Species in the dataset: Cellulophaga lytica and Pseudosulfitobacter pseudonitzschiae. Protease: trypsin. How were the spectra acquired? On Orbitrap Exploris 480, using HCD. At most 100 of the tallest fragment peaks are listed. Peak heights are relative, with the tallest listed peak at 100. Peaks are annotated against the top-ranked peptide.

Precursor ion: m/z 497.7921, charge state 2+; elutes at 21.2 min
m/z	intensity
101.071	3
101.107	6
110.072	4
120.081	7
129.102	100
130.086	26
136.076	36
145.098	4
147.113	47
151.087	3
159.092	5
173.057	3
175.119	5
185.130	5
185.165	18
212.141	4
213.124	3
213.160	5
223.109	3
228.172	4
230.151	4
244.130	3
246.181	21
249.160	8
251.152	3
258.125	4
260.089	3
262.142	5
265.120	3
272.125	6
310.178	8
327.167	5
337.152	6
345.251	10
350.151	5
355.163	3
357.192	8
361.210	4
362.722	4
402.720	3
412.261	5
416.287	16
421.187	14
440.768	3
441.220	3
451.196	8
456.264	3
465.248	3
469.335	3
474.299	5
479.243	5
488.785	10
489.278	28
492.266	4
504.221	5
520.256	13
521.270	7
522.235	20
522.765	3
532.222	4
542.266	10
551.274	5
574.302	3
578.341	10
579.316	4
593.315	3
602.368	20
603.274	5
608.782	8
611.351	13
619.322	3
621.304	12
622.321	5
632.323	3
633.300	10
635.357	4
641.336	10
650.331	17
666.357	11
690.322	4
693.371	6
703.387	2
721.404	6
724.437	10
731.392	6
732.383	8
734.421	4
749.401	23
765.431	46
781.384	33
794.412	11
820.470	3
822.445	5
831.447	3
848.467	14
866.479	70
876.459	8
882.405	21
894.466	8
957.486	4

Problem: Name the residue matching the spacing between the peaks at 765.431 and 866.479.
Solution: The residue mass of threonine (T) is 101.048, which matches the gap of 101.048.

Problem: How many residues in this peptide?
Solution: 8 residues.

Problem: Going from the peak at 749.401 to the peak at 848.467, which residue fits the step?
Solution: Spacing 99.066 -> valine (V), residue mass 99.068.

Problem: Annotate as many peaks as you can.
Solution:
147.113,y1
246.181,y2
345.251,y3
416.287,y4
602.368,y5
765.431,y6
866.479,y7
230.151,b2
650.331,b5
749.401,b6
848.467,b7
129.102,y1-H2O
130.086,y1-NH3
228.172,y2-H2O
212.141,b2-H2O
213.124,b2-NH3
632.323,b5-H2O
633.300,b5-NH3
731.392,b6-H2O
831.447,b7-NH3
101.107,a1
721.404,a6
820.470,a7
488.785,p-H2O 2+
489.278,p-NH3 2+
258.125,WA internal
265.120,TY internal
350.151,YW internal
357.192,WAV internal
421.187,YWA internal
451.196,TYW internal
456.264,WAVV internal
520.256,YWAV internal
522.235,TYWA internal
136.076,immonium Y
159.092,immonium W

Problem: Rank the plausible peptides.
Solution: KTYWAVVK (very high, 99%)

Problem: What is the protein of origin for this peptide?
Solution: Pseudouridine synthase (Celly_2674, F0RAC8, Cellulophaga lytica), residues 99 to 106.

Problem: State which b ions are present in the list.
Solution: b2, b5, b6 and b7.

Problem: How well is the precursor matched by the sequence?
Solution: The computed m/z is 497.7897; the error is therefore +4.9 ppm.

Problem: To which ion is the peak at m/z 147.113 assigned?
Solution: That's y1 at m/z 147.113, in other words the last residue (K), charge 1+.